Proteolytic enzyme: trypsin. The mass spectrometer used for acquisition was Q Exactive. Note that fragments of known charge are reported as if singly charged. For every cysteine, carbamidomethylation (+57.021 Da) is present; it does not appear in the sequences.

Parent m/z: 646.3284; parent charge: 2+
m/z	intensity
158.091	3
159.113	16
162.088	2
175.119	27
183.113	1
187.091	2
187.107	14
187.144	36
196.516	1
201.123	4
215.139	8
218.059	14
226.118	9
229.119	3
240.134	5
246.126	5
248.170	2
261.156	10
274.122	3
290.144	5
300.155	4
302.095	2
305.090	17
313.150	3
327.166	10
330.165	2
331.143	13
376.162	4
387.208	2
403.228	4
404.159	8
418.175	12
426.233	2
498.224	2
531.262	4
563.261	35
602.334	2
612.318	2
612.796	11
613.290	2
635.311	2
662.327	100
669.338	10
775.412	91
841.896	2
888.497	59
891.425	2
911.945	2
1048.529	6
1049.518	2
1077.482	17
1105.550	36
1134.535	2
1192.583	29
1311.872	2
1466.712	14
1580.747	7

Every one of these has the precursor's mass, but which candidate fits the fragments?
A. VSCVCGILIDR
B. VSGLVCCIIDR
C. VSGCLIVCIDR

Candidate C: VSGCLIVCIDR. Matched b and y ions: 6 for A, 7 for B and 12 for C.

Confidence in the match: 0.99
Marked peaks: y1-NH3 at 158.091; a2 at 159.113; y1 at 175.119; b2 at 187.107; int(ID-CO) at 201.123; int(GC) at 218.059; b3-H2O at 226.118; int(ID) at 229.119; int(CL-CO) at 246.126; int(CL) at 274.122; y2 at 290.144; int(SGC) at 305.090; int(GCL) at 331.143; a4 at 376.162; int(CLI) at 387.208; y3 at 403.228; b4 at 404.159; int(SGCL) at 418.175; y4 at 563.261; b6-H2O at 612.318; y5 at 662.327; y6 at 775.412; y7 at 888.497; y8 at 1048.529; y9 at 1105.550; y10 at 1192.583